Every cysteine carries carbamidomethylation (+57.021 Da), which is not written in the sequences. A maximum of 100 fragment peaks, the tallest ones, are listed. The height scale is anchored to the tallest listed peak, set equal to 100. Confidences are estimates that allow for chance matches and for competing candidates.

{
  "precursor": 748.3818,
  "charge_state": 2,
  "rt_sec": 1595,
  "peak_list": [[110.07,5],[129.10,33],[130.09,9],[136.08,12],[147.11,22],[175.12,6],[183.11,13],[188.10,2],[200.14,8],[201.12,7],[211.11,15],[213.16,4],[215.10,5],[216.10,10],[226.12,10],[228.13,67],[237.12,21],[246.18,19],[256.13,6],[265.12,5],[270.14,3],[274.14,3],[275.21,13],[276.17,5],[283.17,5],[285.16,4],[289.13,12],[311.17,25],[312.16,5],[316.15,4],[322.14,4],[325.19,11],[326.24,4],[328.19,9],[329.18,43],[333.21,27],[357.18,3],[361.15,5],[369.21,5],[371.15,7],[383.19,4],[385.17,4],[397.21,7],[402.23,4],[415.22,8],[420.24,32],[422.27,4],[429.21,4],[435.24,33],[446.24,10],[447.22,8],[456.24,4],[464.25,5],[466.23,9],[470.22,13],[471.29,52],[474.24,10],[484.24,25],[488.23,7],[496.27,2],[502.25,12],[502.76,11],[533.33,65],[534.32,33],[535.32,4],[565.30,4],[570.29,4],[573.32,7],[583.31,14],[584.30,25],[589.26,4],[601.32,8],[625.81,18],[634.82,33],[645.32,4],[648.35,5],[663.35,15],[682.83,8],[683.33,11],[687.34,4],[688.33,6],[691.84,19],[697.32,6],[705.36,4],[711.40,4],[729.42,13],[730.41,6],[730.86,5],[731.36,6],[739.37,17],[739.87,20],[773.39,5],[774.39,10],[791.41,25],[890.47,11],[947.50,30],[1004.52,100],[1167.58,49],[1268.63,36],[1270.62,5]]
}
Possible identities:
1) LNTYGGVQEVCKK (99%)
Molecular formula: C64H106N18O21S
Intensity explained: 58%
Cleavages seen: 11 of 12
Neutral mass: 1494.749 Da
Assignments: y1-H2O = 129.10, y1-NH3 = 130.09, imm Y = 136.08, y1 = 147.11, internal NT-CO = 188.10, a2 = 200.14, b2-NH3 = 211.11, internal NT = 216.10, b2 = 228.13, internal TY-CO = 237.12, internal TY = 265.12, y2 = 275.21, internal GVQ = 285.16, internal CK = 289.13, b3-H2O = 311.17, b3-NH3 = 312.16, internal TYG = 322.14, b3 = 329.18, internal VQE = 357.18, y3 = 435.24, y9++ = 502.76, y10++ = 584.30, b6-NH3 = 589.26, y11-H2O++ = 625.81, y11++ = 634.82, y5 = 663.35, y12-H2O++ = 682.83, y12-NH3++ = 683.33, b7-H2O = 687.34, b7-NH3 = 688.33, y12++ = 691.84, b7 = 705.36, prec-H2O++ = 739.37, prec-NH3++ = 739.87, y6-H2O = 773.39, y6-NH3 = 774.39, y6 = 791.41, y7 = 890.47, y8 = 947.50, y9 = 1004.52, y10 = 1167.58, y11 = 1268.63

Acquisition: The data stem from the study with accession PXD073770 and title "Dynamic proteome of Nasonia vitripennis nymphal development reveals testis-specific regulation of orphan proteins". This one is from Nasonia vitripennis. The enzyme used for digestion was trypsin. Acquisition instrument: Q Exactive HF.